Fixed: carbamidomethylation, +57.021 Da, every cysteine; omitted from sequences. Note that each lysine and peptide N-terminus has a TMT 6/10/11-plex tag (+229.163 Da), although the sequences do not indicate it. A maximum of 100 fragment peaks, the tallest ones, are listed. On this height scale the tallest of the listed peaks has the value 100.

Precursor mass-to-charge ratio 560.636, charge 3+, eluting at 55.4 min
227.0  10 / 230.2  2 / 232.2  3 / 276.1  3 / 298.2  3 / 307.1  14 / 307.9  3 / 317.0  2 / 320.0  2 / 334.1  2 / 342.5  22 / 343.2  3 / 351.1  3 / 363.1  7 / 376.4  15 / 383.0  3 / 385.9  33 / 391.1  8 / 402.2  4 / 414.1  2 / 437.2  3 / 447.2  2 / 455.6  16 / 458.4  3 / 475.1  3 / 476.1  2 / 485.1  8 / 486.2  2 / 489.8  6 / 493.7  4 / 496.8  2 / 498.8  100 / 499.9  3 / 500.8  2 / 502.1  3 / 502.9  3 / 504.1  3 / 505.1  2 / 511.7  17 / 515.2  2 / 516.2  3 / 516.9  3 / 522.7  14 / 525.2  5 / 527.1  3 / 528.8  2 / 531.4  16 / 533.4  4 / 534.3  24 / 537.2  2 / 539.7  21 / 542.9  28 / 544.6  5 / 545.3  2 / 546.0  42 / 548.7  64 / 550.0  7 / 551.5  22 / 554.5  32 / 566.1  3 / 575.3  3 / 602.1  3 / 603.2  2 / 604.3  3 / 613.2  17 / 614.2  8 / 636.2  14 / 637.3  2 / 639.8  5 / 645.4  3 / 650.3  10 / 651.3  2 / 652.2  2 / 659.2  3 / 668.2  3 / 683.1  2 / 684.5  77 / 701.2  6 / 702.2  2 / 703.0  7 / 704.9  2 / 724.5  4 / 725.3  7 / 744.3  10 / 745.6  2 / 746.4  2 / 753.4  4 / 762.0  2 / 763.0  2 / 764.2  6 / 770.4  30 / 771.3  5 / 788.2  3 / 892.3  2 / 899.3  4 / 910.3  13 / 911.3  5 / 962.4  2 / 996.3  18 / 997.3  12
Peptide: SPAQAPEPAAEGLGR - 99%
Formula: C69[13C]4H119N20[15N]O24 | Theoretical neutral mass: 1678.8841 Da | Cleavages seen: 9 of 14 | Protein match: Apical junction component 1 homolog (Ajm1, A2AJA9) | Measured neutral mass: 1678.886 Da | Residues whose order the peaks leave open: S1-P2, P8-A9, A10-E11, G12-L13, G14-R15
Ion assignments:
232.2 y2
402.2 y4
770.4 y8
385.9 y8²⁺
899.3 y9
996.3 y10
498.8 y10²⁺
534.3 y11²⁺
414.1 b2
485.1 b3
613.2 b4
684.5 b5
391.1 b6²⁺
910.3 b7
455.6 b7²⁺
539.7 b9²⁺
744.3 b14-H2O²⁺
554.5 parent-H2O³⁺
486.2 b3+i
614.2 b4+i
771.3 y8+i
911.3 b7+i
997.3 y10+i

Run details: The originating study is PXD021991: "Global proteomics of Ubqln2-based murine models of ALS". Species listed for the study: Homo sapiens and Mus musculus. The sample: material: hippocampus; tmt channels: Ubqln2 knockout and wild type littermates mixed; method: TMT10-plex SPS-MS3, Orbitrap Fusion; fraction: 7. The digest was prepared with trypsin. Fragmented using CID. Fragment masses are of low resolution, good to about 0.5 m/z.